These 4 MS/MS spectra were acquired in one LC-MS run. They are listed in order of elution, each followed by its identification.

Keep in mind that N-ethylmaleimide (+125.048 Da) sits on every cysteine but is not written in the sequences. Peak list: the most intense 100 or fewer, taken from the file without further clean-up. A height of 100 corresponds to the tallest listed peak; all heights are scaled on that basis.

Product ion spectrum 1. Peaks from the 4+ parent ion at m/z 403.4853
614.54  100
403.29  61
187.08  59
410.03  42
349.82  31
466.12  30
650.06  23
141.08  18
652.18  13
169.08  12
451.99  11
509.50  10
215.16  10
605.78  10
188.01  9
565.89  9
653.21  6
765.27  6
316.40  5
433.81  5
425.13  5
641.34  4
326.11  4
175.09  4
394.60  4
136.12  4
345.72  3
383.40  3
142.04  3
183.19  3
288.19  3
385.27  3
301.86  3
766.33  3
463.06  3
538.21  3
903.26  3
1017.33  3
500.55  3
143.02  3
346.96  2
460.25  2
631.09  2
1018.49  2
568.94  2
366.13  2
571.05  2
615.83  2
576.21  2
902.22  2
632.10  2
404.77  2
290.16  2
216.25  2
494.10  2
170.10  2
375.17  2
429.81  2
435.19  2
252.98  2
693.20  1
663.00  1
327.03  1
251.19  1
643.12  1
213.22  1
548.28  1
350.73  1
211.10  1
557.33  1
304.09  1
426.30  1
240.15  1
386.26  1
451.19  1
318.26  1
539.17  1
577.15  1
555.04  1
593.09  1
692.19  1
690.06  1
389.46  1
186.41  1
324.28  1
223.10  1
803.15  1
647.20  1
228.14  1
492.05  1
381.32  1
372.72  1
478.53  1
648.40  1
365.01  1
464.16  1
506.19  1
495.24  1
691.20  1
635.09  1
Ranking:
- TLPAPLDHINLHIR at M+1 (confidence 99%)
Modifications: none | Calculated mass: 1608.9100 Da | Bond coverage: 12 of 13 | Taxon: Mus musculus
Annotation: 175.09 [y(1)], 288.19 [y(2)], 425.13 [y(3)], 538.21 [y(4)], 652.18 [y(5)], 765.27 [y(6)], 451.99 [y(7)^2], 1017.33 [y(8)], 509.50 [y(8)^2], 565.89 [y(9)^2], 614.54 [y(10)^2], 410.03 [y(10)^3], 650.06 [y(11)^2], 466.12 [y(12)^3], 215.16 [b(2)], 345.72 [b(7)-18^2], 187.08 [a(2)], 605.78 [y(10)-17^2 or y(10)-18^2], 426.30 [y(3) isotope], 539.17 [y(4) isotope], 653.21 [y(5) isotope], 766.33 [y(6) isotope]

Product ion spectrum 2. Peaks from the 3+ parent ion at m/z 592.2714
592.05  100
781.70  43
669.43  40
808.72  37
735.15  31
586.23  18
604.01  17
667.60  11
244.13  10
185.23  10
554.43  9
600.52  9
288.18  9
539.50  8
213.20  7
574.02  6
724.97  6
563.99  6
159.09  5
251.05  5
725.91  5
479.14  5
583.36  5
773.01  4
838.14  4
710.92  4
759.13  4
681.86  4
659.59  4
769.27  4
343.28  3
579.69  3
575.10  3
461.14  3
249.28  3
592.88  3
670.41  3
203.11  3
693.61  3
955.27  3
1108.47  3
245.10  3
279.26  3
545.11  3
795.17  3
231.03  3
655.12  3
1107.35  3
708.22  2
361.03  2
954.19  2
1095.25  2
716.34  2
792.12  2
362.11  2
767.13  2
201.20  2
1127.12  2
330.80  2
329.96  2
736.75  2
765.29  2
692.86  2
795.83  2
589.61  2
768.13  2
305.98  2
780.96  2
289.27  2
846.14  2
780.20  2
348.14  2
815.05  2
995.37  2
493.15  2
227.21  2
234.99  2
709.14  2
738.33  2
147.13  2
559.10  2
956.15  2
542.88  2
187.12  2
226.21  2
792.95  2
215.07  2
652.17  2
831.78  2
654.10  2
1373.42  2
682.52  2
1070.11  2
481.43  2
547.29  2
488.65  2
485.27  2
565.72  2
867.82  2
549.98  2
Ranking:
- GTFMMVFDHYSDVPK at M+1 (confidence 99%)
Modifications: none | Calculated mass: 1772.7902 Da | Bond coverage: 8 of 14
Annotation: 147.13 [y(1)], 244.13 [y(2)], 343.28 [y(3)], 554.43 [y(9)^2], 604.01 [y(10)^2], 669.43 [y(11)^2], 735.15 [y(12)^2], 808.72 [y(13)^2], 539.50 [y(13)^3], 159.09 [b(2)], 716.34 [b(12)^2], 226.21 [y(2)-18], 288.18 [b(3)-18], 586.23 [parent-18^3]

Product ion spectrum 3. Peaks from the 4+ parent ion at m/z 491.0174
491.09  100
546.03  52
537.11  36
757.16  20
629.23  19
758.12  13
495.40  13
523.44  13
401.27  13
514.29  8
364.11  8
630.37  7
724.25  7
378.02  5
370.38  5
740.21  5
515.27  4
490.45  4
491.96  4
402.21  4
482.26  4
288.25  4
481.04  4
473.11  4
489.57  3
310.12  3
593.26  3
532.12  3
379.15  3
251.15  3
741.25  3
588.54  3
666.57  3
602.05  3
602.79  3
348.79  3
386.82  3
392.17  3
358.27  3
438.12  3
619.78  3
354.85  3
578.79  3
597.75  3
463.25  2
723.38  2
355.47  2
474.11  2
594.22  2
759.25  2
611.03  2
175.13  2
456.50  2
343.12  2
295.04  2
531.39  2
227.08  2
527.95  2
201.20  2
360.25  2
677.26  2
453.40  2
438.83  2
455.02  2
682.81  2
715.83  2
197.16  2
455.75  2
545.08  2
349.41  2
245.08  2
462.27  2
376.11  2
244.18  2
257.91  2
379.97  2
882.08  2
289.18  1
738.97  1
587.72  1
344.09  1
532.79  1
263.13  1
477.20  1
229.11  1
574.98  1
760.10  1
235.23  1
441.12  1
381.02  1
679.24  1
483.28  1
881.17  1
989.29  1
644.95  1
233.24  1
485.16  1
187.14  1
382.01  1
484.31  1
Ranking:
- LHMGHALDNTLQDILIR at M+1 (confidence 99%)
Modifications: none | Calculated mass: 1959.0360 Da | Bond coverage: 8 of 16
Annotation: 175.13 [y(1)], 401.27 [y(3)], 514.29 [y(4)], 629.23 [y(5)], 757.16 [y(6)], 251.15 [b(2)], 495.40 [b(9)^2], 546.03 [b(10)^2], 724.25 [b(13)^2], 740.21 [y(6)-17], 537.11 [b(10)-18^2 or b(10)-17^2], 402.21 [y(3) isotope], 630.37 [y(5) isotope], 741.25 [y(6)-17 isotope]

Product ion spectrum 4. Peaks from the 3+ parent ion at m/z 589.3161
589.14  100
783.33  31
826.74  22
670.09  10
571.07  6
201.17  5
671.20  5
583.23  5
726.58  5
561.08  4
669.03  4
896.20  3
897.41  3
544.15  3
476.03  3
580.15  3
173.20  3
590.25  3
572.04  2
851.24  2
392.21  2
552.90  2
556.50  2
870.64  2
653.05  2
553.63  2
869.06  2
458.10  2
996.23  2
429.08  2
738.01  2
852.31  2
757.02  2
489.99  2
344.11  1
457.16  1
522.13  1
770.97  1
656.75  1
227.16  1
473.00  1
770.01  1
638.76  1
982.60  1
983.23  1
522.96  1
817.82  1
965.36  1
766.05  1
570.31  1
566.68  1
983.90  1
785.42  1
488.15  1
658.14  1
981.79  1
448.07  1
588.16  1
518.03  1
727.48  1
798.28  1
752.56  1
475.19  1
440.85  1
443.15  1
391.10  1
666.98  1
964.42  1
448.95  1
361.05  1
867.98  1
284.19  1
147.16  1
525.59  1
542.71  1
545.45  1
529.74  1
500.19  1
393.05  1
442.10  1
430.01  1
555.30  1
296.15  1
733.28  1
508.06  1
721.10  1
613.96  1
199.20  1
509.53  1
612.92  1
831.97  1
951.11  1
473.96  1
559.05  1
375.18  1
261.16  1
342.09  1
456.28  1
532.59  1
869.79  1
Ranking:
- LSLDCLVILGGNGTHK at M+1 (confidence 99%)
Modifications: only the fixed ones | Calculated mass: 1763.9240 Da | Bond coverage: 9 of 15
Annotation: 147.16 [y(1)], 284.19 [y(2)], 670.09 [y(7)], 783.33 [y(8)], 896.20 [y(9)], 669.03 [y(12)^2], 726.58 [y(13)^2], 826.74 [y(15)^2], 201.17 [b(2)], 429.08 [b(4)], 982.60 [b(8)], 173.20 [a(2)], 583.23 [parent-18^3], 671.20 [y(7) isotope]

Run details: Digestion of the proteins employed trypsin. Spectra were acquired by HCD fragmentation; the instrument was Orbitrap Fusion Lumos. The fragment scans are low resolution (about ±0.5 m/z).